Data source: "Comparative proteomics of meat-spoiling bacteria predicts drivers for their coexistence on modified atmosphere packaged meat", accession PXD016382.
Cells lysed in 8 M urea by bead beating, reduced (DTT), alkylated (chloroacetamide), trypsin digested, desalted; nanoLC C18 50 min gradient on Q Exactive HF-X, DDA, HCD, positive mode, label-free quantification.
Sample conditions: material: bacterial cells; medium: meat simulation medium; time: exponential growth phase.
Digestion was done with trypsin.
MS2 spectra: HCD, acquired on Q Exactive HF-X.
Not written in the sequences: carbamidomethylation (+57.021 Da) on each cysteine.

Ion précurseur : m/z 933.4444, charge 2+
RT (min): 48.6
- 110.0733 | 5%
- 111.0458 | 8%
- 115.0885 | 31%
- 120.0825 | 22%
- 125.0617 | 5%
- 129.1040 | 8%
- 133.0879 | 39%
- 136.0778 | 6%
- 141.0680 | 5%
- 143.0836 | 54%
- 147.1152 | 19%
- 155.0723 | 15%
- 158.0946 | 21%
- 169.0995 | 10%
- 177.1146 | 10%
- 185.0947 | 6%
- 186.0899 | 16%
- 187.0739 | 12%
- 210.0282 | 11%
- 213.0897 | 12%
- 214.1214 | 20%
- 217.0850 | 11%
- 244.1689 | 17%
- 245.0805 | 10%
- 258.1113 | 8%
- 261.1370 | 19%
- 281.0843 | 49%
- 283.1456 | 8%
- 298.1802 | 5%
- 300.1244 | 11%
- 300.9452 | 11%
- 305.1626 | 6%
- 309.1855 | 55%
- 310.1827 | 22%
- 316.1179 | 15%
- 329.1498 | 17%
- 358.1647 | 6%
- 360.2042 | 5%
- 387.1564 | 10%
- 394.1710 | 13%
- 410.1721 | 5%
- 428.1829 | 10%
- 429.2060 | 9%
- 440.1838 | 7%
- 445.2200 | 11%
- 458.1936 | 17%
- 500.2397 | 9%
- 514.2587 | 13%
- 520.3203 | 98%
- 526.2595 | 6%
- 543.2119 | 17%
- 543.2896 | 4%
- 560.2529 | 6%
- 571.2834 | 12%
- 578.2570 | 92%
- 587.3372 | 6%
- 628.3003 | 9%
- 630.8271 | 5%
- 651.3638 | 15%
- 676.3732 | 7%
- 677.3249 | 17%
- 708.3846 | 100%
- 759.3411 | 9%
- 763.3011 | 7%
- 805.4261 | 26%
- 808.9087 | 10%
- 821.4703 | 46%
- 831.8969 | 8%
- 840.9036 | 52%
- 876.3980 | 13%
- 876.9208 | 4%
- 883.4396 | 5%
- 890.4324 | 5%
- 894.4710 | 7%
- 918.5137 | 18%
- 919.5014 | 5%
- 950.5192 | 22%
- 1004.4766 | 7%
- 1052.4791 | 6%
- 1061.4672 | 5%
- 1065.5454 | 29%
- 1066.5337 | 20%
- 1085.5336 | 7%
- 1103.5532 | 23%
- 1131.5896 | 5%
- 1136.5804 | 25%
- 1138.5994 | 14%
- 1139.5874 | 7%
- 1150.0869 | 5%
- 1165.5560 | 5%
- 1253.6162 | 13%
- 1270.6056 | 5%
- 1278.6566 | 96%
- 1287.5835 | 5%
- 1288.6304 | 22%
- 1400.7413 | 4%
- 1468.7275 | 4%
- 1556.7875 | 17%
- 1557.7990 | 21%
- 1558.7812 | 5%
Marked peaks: 281.0843 = y2 +M(+15.99)D, 394.1710 = y3 +I, 578.2570 = y5 +PS, 677.3249 = y6 +V, 805.4261 = y7 +K, 918.5137 = y8 +I, 1138.5994 = y10 +GY, 1253.6162 = y11 +D, 1468.7275 = y13 +SQ, 840.9036 = y15^2+ +PD, 186.0899 = b2 +NA, 283.1456 = b3 +P, 1061.4672 = b10, 1288.6304 = b12 +KV, 217.0850 = y2-CH4SO, 514.2587 = y5-CH4SO, 560.2529 = y5-H2O, 808.9087 = y15-CH4SO^2+, 831.8969 = y15-H2O^2+, 1270.6056 = b12-H2O, 158.0946 = a2, 298.1802 = int. PSI, 300.1244 = int. PDS, 428.1829 = int. PDSQ, 445.2200 = int. PSIM(+15.99), 543.2119 = int. PDSQD, 136.0778 = immonium Y
Suggested sequence: NAPDSQDGYIKVPSIM(+15.99)D
How sure: 99%
Molecular formula: C79H124N20O30S; Theoretical neutral mass: 1864.8513 Da; Error: +12.3 ppm; Intensity explained: 28%; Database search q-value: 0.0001; From protein: Aspartyl/glutamyl-tRNA(Asn/Gln) amidotransferase subunit C (gatC, A0A1D2KBY5); Residues: 80-96; Precursor neutral mass: 1864.874 Da